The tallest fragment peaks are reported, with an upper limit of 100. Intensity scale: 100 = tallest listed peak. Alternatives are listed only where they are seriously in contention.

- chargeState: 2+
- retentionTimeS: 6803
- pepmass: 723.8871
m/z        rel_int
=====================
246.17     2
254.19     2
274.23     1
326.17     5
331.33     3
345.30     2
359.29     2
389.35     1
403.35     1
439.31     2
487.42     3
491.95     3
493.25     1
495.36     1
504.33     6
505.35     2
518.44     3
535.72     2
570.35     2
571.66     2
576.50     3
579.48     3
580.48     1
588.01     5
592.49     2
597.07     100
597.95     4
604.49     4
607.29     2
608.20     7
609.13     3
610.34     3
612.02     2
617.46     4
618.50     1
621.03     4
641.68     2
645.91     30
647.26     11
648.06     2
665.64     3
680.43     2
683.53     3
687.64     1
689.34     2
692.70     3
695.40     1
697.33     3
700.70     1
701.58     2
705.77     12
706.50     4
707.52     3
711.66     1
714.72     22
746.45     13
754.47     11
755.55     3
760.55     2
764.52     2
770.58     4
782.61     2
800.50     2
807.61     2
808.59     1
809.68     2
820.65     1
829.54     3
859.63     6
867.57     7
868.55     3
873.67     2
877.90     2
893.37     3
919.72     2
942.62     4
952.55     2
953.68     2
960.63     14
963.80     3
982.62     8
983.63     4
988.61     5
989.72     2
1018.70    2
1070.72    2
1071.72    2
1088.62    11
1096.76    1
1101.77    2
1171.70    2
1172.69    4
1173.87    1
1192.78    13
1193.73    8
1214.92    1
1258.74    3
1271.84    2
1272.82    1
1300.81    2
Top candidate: STGLQTLVEEIEK (prob. 99%)
PTMs: none; Share of listed intensity explained: 23%; Bond coverage: 10 of 12; Neutral mass: 1445.760 Da; Termini: one end was not made by the enzyme
Assignments:
b3 246.17
a4 331.33
b5 487.42
y4 518.44
y5 647.26
b7-H2O 683.53
b7 701.58
precursor-H2O++ 714.72
y6 746.45
b8-H2O 782.61
y7 859.63
y8-H2O 942.62
y8 960.63
y9-H2O 1070.72
y9 1088.62
b11 1171.70
y11 1258.74
b12 1300.81

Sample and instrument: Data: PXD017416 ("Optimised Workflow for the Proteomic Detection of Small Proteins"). The sample analysed here came from Bacillus subtilis subsp. subtilis str. 168. The sample: strain: 168 trp+; material: cells; extract: trypsin digest; method: LTQ Orbitrap Elite, CID. The digesting enzyme was trypsin. Method used for fragmentation: CID. Fragment masses are of low resolution, good to about 0.5 m/z.